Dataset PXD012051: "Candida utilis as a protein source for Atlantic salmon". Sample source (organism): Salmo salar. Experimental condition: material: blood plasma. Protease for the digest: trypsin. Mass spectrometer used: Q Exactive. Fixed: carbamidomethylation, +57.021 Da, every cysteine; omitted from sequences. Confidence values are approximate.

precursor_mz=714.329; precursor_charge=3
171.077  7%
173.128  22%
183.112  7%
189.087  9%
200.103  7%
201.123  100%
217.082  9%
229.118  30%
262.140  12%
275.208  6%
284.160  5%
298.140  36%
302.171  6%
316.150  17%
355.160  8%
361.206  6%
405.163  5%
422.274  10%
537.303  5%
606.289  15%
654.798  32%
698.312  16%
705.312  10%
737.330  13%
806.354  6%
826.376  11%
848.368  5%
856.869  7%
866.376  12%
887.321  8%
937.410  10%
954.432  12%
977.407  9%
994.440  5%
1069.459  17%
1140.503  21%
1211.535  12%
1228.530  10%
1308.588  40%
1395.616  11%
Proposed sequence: DLSLTSESPAADQCEDFKK - confident, 99%
Modified residues: only the fixed ones | Chemical formula: C89H141N23O36S | Calculated monoisotopic mass: 2139.9630 Da | Matched intensity: 77% | Backbone bonds with an ion: 14 of 18 | Source protein: Albumin 2-like (LOC106570911, A0A1S3M7K5) | Location: 127-145 | Organism: Salmo salar | Residues whose order the peaks leave open: D1-L2, S6-E7, C14-E15
Peak labels:
171.077  7% <internal TS-H2O>
173.128  22% <?>
183.112  7% <?>
189.087  9% <internal TS>
200.103  7% <?>
201.123  100% <a2>
217.082  9% <internal SE>
229.118  30% <b2>
262.140  12% <?>
275.208  6% <y2>
284.160  5% <internal SLT-H2O>
298.140  36% <b3-H2O>
302.171  6% <internal SLT>
316.150  17% <b3>
355.160  8% <internal PAAD>
361.206  6% <?>
405.163  5% <internal TSES>
422.274  10% <y3>
537.303  5% <y4>
606.289  15% <?>
654.798  32% <y11^2>
698.312  16% <y12^2>
705.312  10% <?>
737.330  13% <?>
806.354  6% <y14^2>
826.376  11% <y6>
848.368  5% <y15-NH3^2>
856.869  7% <y15^2>
866.376  12% <?>
887.321  8% <?>
937.410  10% <y7-NH3>
954.432  12% <y7>
977.407  9% <?>
994.440  5% <?>
1069.459  17% <y8>
1140.503  21% <y9>
1211.535  12% <y10>
1228.530  10% <?>
1308.588  40% <y11>
1395.616  11% <y12>